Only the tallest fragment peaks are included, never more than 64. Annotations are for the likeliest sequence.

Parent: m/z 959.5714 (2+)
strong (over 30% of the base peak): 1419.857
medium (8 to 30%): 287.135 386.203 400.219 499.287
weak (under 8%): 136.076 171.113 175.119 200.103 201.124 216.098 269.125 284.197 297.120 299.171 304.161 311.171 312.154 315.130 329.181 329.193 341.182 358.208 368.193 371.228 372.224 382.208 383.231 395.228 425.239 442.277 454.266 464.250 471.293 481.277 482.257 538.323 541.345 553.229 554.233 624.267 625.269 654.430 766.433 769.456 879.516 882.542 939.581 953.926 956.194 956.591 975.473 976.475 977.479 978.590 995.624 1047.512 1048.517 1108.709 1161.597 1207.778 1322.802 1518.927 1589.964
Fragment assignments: 175.12 is y1 +R, 329.19 is y3 +PG, 442.28 is y4 +L, 541.35 is y5 +V, 654.43 is y6 +I, 769.46 is y7 +D, 882.54 is y8 +L, 995.62 is y9 +I, 1108.71 is y10 +I, 1207.78 is y11 +V, 1322.80 is y12 +D, 1419.86 is y13 +P, 1518.93 is y14 +V, 201.12 is b2 +LS, 329.18 is b3 +Q, 400.22 is b4 +A, 499.29 is b5 +V, 1589.96 is b15, 978.59 is y9-NH3, 311.17 is b3-H2O, 312.15 is b3-NH3, 382.21 is b4-H2O, 481.28 is b5-H2O, 482.26 is b5-NH3, 372.22 is a4, 471.29 is a5, 171.11 is internal AV, 200.10 is internal QA, 216.10 is internal SQ, 269.13 is internal SQA-H2O, 287.14 is internal SQA, 299.17 is internal QAV, 386.20 is internal SQAV, 425.24 is internal PDVI, 538.32 is internal PDVII
Best candidate: LSQAVPDVIILDIVLPGR
Confidence: secure, 99%
Chemical formula: C88H152N22O25
Precursor mass error: -0.9 ppm
Matched intensity: 83%
Protein match: CheY subfamily (sll0039, Q55447)
Protein's organism: Synechocystis sp.

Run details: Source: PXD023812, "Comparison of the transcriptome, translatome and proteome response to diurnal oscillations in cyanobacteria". The analysed material came from Synechocystis sp. PCC 6803 substr. GT-I. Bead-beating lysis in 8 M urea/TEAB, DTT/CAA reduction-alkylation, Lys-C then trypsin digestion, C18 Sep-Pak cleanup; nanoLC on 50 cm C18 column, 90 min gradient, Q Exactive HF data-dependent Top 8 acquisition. The sample: strain: PCC 6803 substrain GT-I; material: cells; medium: BG-11; setting: turbidostat photobioreactor, artificial day-night light regime, 7% CO2. The proteins underwent trypsin digestion. Acquired on Q Exactive HF with HCD.